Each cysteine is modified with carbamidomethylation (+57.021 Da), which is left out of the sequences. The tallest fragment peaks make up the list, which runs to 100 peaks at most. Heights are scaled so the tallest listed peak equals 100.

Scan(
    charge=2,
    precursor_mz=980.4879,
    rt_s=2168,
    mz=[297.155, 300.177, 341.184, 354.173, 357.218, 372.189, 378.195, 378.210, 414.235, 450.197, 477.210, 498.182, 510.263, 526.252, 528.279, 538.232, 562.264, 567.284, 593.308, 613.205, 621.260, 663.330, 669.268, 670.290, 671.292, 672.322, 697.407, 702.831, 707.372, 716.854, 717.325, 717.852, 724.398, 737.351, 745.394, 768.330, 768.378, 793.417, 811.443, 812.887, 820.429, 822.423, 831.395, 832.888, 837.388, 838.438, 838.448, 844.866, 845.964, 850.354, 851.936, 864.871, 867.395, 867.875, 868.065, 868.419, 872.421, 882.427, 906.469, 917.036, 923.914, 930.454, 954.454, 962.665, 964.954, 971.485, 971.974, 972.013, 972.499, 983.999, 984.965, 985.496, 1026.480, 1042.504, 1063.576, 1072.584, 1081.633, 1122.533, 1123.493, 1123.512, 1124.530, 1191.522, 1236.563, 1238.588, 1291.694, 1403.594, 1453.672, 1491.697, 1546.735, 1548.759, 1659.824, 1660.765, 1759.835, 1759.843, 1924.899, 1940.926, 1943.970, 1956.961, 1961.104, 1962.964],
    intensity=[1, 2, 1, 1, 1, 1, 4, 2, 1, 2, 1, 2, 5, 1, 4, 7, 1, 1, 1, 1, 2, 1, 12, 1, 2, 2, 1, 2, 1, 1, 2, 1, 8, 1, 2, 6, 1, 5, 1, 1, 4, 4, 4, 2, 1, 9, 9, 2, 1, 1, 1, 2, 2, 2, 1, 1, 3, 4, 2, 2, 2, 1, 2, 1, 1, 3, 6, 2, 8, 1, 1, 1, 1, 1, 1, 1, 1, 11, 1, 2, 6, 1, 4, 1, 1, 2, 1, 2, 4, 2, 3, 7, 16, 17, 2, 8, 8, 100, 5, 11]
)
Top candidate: TVVGGGGPVNPGTVVMCGSSK - 0.99
PTMs: only the fixed ones | Chemical formula: C81H138N24O28S2 | Error: +3.0 ppm | Explained intensity: 29% | Observed mass: 1958.961 Da
Labelled peaks:
357.218  b4+
378.195  y4+
414.235  b5+
510.263  b7-H2O+
528.279  b7+
538.232  y5+
669.268  y6+
716.854  y14++
724.398  b9+
768.330  y7+
820.429  b10-H2O+
838.438  b10+
867.395  y8+
971.485  precursor-H2O++
971.974  precursor-NH3++
1122.533  y11+
1236.563  y12+
1291.694  b15+
1546.735  y16+
1660.765  y18+
1759.843  y19+

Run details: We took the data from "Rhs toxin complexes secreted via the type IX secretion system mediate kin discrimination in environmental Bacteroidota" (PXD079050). Species of origin: Chryseobacterium nematophagum. Recorded for this sample: material: culture supernatant (secreted proteins); genotype: wild type; time: overnight culture; extract: TCA precipitation. The digest was prepared with trypsin. Which instrument? timsTOF HT.